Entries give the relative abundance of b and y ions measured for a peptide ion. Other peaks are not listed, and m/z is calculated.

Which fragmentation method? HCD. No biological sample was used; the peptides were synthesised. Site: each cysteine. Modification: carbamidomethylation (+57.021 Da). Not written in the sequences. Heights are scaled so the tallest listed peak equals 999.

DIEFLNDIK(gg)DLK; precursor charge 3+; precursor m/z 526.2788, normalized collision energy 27
147.113 = 270 <y1>
229.118 = 869 <b2>
260.197 = 669 <y2>
309.184 = 30 <y4^2+>
358.161 = 350 <b3>
365.727 = 40 <y5^2+>
375.224 = 370 <y3>
423.240 = 40 <y6^2+>
480.261 = 250 <y7^2+>
505.229 = 160 <b4>
536.803 = 549 <y8^2+>
610.338 = 699 <y9^2+>
617.362 = 909 <y4>
674.859 = 999 <y10^2+>
730.446 = 350 <y5>
732.356 = 70 <b6>
845.473 = 509 <y6>
847.383 = 60 <b7>
959.516 = 989 <y7>
1072.600 = 440 <y8>
1202.605 = 40 <b9>

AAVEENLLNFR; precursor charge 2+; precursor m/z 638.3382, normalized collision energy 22
143.081 = 190 <b2>
175.119 = 140 <y1>
242.150 = 529 <b3>
322.187 = 410 <y2>
371.193 = 330 <b4>
436.230 = 849 <y3>
453.246 = 30 <y7^2+>
500.235 = 230 <b5>
517.767 = 150 <y8^2+>
549.314 = 869 <y4>
567.301 = 999 <y9^2+>
602.820 = 100 <y10^2+>
614.278 = 120 <b6>
662.398 = 290 <y5>
727.362 = 270 <b7>
776.441 = 559 <y6>
840.446 = 170 <b8>
905.484 = 669 <y7>
954.489 = 80 <b9>
1034.526 = 779 <y8>
1101.557 = 40 <b10>
1133.595 = 140 <y9>

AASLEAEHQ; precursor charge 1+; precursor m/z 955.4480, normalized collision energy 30
147.076 = 90 <y1>
230.114 = 60 <b3>
284.135 = 999 <y2>
343.198 = 30 <b4>
413.178 = 220 <y3>
472.240 = 100 <b5>
484.215 = 280 <y4>
543.277 = 100 <b6>
613.258 = 120 <y5>
672.320 = 110 <b7>
726.342 = 50 <y6>
809.379 = 410 <b8>
813.374 = 90 <y7>

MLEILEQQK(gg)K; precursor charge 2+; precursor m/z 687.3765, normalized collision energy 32
147.113 = 90 <y1>
245.132 = 679 <b2>
374.174 = 909 <b3>
389.251 = 250 <y2>
444.251 = 50 <y6^2+>
487.258 = 230 <b4>
500.793 = 40 <y7^2+>
517.309 = 160 <y3>
565.314 = 40 <y8^2+>
600.343 = 30 <b5>
621.856 = 30 <y9^2+>
645.368 = 250 <y4>
729.385 = 20 <b6>
774.410 = 679 <y5>
887.495 = 999 <y6>
985.502 = 20 <b8>
1000.579 = 529 <y7>
1129.621 = 509 <y8>
1242.705 = 60 <y9>

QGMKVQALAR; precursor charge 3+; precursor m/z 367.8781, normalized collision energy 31
175.119 = 380 <y1>
180.124 = 50 <y3^2+>
186.087 = 10 <b2>
246.156 = 629 <y2>
317.128 = 40 <b3>
359.240 = 619 <y3>
393.253 = 140 <y7^2+>
430.277 = 999 <y4>
458.773 = 20 <y8^2+>
487.284 = 40 <y9^2+>
544.291 = 170 <b5>
558.336 = 480 <y5>
657.404 = 310 <y6>
785.499 = 60 <y7>